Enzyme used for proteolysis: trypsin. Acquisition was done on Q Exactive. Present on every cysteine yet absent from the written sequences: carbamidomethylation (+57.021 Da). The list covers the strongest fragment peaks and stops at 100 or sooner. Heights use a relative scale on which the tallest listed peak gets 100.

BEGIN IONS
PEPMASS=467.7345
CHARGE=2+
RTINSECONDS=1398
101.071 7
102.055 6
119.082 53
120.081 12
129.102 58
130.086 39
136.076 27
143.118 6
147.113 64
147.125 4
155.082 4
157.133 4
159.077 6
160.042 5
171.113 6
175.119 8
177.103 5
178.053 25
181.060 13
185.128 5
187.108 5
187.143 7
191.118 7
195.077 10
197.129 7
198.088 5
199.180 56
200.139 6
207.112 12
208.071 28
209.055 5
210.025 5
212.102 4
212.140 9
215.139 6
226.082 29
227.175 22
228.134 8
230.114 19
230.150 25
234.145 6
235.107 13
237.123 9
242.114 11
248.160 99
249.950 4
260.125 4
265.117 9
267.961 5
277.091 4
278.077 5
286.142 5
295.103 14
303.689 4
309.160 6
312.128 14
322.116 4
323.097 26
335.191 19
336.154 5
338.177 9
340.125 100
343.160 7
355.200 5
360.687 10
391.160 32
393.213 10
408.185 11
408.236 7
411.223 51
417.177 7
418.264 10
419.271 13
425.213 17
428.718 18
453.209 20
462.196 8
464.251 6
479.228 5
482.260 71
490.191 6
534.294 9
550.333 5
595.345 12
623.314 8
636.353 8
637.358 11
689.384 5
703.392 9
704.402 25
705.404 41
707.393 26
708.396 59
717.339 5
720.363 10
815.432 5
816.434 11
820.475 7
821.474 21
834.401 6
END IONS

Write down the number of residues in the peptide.
It contains 8 residues.

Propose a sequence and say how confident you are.
(pyro)-QNNLAYTK
Match probability: 99%

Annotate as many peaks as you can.
147.11 [y1+], 248.16 [y2+], 411.22 [y3+], 482.26 [y4+], 595.35 [y5+], 355.20 [y6++], 226.08 [b2+], 340.13 [b3+], 453.21 [b4+], 129.10 [y1-H2O+], 130.09 [y1-NH3+], 230.15 [y2-H2O+], 393.21 [y3-H2O+], 464.25 [y4-H2O+], 208.07 [b2-H2O+], 209.06 [b2-NH3+], 322.12 [b3-H2O+], 323.10 [b3-NH3+], 198.09 [a2+], 312.13 [a3+], 425.21 [a4+], 336.15 [int AYT], 101.07 [immonium Q], 136.08 [immonium Y]

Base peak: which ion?
The signal at m/z 340.125 is annotated b3+: the first 3 residues (QNN), charge 1+.

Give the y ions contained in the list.
y1, y2, y3, y4, y5 and y6.

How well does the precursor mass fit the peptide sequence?
Theory gives m/z 467.7351; the error is then -1.2 ppm.

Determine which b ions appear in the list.
b2, b3 and b4.